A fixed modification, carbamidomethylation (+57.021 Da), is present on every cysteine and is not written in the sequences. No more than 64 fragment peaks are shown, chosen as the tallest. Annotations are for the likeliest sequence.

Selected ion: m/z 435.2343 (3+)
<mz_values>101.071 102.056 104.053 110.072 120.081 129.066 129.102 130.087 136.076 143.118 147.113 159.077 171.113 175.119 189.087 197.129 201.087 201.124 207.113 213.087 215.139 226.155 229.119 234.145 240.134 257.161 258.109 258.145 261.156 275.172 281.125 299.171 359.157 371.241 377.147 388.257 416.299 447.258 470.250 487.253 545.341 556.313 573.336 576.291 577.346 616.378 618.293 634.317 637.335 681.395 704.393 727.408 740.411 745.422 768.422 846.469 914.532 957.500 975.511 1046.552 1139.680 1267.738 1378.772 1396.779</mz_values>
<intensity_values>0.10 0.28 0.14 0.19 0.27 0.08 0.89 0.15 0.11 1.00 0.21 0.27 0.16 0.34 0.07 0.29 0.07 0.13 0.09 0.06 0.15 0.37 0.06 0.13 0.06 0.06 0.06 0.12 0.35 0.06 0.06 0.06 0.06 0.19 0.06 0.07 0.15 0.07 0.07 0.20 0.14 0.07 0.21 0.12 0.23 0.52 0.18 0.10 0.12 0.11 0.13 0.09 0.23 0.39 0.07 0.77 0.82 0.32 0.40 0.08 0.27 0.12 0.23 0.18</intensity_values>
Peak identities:
175.12	y1 +R
416.30	y3 +LK
545.34	y4 +E
616.38	y5 +A
745.42	y6 +E
846.47	y7 +T
975.51	y8 +E
1046.55	y9 +A
171.11	b2 +GI
258.15	b3 +S
727.41	y6-18
957.50	y8-18
240.13	b3-18
143.12	a2
102.06	E immonium
Leading candidate: GISAETEAELKR (prob. 0.99)
Mods: none
Precursor mass error: +2.4 ppm
Intensity explained: 36%
Bond coverage: 9 of 11
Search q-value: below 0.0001
Protein match: Asparagine--tRNA ligase (asnS, A0AAE6M6Y3)
Location: 56-67
Neutral mass: 1302.681 Da
Further peaks fit a co-eluting peptide: ELVEGAPKPLKENVSK, charge 4, m/z 435.25; its peaks: y1 147.11, y2 234.15, y4 447.26, y6 704.39, y8 914.53, y10 1139.68, y12 1267.74, y13 1396.78

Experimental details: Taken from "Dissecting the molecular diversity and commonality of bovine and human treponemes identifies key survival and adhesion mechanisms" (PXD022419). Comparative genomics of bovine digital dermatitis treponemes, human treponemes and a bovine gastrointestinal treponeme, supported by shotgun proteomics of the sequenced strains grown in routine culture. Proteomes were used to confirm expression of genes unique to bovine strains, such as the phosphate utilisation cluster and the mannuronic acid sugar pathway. Cleaved with trypsin. Instrument for these spectra: Q Exactive.